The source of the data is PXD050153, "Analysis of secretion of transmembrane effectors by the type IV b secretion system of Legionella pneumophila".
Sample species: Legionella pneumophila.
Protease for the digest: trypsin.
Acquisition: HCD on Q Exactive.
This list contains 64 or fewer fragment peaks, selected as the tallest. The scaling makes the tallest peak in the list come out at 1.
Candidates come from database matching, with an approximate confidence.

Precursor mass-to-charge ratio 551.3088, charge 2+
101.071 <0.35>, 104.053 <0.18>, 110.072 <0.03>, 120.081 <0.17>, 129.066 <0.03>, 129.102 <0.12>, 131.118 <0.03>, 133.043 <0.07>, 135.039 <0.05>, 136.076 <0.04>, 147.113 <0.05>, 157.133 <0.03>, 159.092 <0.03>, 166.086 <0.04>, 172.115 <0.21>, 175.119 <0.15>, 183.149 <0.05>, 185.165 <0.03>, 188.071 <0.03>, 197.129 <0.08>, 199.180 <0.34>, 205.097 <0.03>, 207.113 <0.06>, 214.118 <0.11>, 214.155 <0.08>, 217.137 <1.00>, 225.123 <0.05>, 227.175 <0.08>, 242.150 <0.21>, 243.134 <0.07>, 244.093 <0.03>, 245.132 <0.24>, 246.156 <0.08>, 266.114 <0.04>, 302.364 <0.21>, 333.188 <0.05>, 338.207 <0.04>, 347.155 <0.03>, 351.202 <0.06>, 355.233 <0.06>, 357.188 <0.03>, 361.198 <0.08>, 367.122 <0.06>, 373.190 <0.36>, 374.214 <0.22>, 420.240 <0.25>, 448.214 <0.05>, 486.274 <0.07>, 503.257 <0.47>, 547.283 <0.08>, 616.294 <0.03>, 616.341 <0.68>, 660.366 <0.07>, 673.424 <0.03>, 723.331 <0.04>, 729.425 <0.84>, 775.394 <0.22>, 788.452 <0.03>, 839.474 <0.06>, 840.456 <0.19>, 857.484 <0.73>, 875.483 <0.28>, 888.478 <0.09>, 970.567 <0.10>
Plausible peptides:
1. MLQLLEQAR [0.99]
Theoretical neutral mass: 1100.6012 Da; Precursor mass error: +1.7 ppm; Backbone bonds with an ion: 8 of 8; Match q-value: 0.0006; Neutral mass: 1100.603 Da; Order not fixed by the main ion series: none
Peak annotations: 101.071 [immonium Q], 104.053 [immonium M], 175.119 [y1], 199.180 [internal LL-CO], 214.155 [internal LQ-CO], 217.137 [a2], 225.123 [internal LE-H2O], 227.175 [internal LL], 242.150 [internal LQ], 243.134 [internal LE], 245.132 [b2], 246.156 [y2], 355.233 [internal LQL], 357.188 [y3-NH3], 373.190 [b3], 374.214 [y3], 420.240 [y7-H2O^2+], 486.274 [b4], 503.257 [y4], 616.341 [y5], 729.425 [y6], 839.474 [y7-H2O], 840.456 [y7-NH3], 857.484 [y7], 970.567 [y8]
Probably mixed in: GGVIDLVDASR/2 at m/z 551.30, with 214.118 [b3], 333.188 [y3], 448.214 [y4], 547.283 [y5], 660.366 [y6], 775.394 [y7], 888.478 [y8]